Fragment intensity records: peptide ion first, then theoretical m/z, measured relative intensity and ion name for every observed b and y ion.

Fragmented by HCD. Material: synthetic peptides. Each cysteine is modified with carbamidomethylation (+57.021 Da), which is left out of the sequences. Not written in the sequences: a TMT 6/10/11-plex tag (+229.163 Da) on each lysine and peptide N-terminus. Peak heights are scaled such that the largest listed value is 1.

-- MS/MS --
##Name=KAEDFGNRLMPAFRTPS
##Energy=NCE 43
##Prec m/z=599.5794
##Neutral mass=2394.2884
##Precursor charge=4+
203.103/0.610 [y2],
294.218/0.080 [b1^2],
304.150/0.050 [y3],
329.736/0.070 [b2^2],
388.208/0.070 [y7^2],
394.258/0.170 [b3^2],
451.771/1.000 [b4^2],
459.594/0.220 [b8^3],
460.251/0.050 [y4],
497.289/0.060 [b9^3],
525.305/0.150 [b5^2],
540.969/0.140 [b10^3],
553.816/0.290 [b6^2],
573.320/0.100 [b11^3],
587.428/0.060 [b1],
588.321/0.090 [y10^2],
596.999/0.260 [b12^3],
607.320/0.070 [y5],
610.837/0.250 [b7^2],
645.343/0.060 [y11^2],
646.022/0.050 [b13^3],
678.357/0.110 [y6],
745.430/0.140 [b9^2],
747.388/0.590 [y13^2],
775.410/0.560 [y7],
804.901/0.050 [y14^2],
902.535/0.080 [b4],
906.450/0.200 [y8],
1019.534/0.110 [y9]

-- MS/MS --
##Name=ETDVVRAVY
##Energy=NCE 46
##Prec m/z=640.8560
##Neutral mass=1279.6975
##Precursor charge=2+
182.081/0.050 [y1],
281.150/0.010 [y2],
359.213/0.100 [b1],
460.260/0.060 [b2],
465.266/0.050 [b6^2],
508.288/0.030 [y4],
575.287/1.000 [b3],
607.356/0.020 [y5],
674.356/0.420 [b4],
706.425/0.150 [y6],
773.424/0.110 [b5],
821.452/0.010 [y7],
922.499/0.040 [y8]

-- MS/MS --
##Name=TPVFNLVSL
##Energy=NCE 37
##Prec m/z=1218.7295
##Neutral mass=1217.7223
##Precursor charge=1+
219.134/0.020 [y2],
331.218/1.000 [b1],
428.271/0.050 [b2],
527.339/0.480 [b3],
674.407/0.340 [b4],
788.450/0.780 [b5],
901.534/0.260 [b6],
1000.603/0.080 [b7],
1087.635/0.020 [b8]

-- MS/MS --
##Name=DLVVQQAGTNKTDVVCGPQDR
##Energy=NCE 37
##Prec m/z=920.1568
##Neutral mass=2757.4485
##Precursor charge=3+
175.119/0.440 [y1],
290.146/0.030 [y2],
345.197/1.000 [b1],
458.281/0.660 [b2],
515.257/0.080 [y4],
557.350/0.740 [b3],
572.279/0.140 [y5],
656.418/0.320 [b4],
732.309/0.140 [y6],
752.393/0.030 [y11^2],
784.477/0.200 [b5],
806.975/0.020 [b11^2],
809.414/0.030 [y12^2],
831.378/0.080 [y7],
888.449/0.060 [y14^2],
912.535/0.100 [b6],
915.012/0.140 [b13^2],
923.968/0.020 [y15^2],
930.446/0.400 [y8],
964.546/0.020 [b14^2],
983.572/0.060 [b7],
1040.594/0.020 [b8],
1045.473/0.090 [y9],
1052.026/0.020 [y17^2],
1101.560/0.020 [y18^2],
1141.641/0.020 [b9],
1146.521/0.110 [y10],
1775.891/0.020 [y14]

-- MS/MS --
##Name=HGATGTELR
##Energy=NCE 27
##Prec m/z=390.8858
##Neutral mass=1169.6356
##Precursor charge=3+
175.119/0.210 [y1],
184.118/0.420 [b1^2],
212.629/1.000 [b2^2],
248.147/0.710 [b3^2],
259.650/0.050 [y4^2],
288.203/0.560 [y2],
298.671/0.210 [b4^2],
327.182/0.200 [b5^2],
338.685/0.070 [y6^2],
367.229/0.230 [b1],
417.246/0.310 [y3],
424.251/0.490 [b2],
495.288/0.660 [b3],
518.293/0.360 [y4],
575.315/1.000 [y5],
596.335/0.090 [b4],
653.357/0.060 [b5],
676.362/0.630 [y6],
747.400/0.060 [y7]

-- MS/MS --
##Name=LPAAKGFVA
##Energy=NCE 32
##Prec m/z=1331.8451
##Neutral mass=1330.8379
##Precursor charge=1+
343.254/0.270 [b1],
440.307/0.030 [b2],
511.344/0.110 [b3],
582.381/0.140 [b4],
750.471/0.150 [y5],
821.508/0.100 [y6],
892.545/0.010 [y7],
939.639/0.310 [b5],
989.598/1.000 [y8],
996.661/0.140 [b6],
1143.729/0.270 [b7],
1242.797/0.240 [b8]

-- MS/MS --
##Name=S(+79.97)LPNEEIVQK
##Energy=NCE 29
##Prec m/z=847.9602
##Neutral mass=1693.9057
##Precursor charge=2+
376.276/0.640 [y1],
397.169/0.580 [b1],
504.334/0.460 [y2],
510.253/0.130 [b2],
593.337/0.090 [y8^2],
603.403/0.390 [y3],
716.487/0.240 [y4],
845.529/0.170 [y5],
850.391/0.090 [b5],
974.572/0.080 [y6],
979.434/0.110 [b6],
1088.615/0.050 [y7],
1092.518/0.040 [b7],
1185.668/1.000 [y8],
1191.586/0.070 [b8],
1298.752/0.280 [y9],
1319.645/0.070 [b9]

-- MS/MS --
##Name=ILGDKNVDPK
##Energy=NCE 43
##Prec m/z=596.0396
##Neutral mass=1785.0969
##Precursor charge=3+
343.254/0.200 [b1],
376.276/0.120 [y1],
456.338/0.080 [b2],
473.328/1.000 [y2],
493.326/0.020 [b5^2],
513.360/0.020 [b3],
550.347/0.060 [b6^2],
579.866/0.040 [y6^2],
588.355/0.030 [y3],
599.882/0.020 [b7^2],
628.387/0.150 [b4],
657.395/0.220 [b8^2],
665.890/0.020 [y8^2],
687.424/0.030 [y4],
722.432/0.020 [y9^2],
1313.783/0.020 [b8]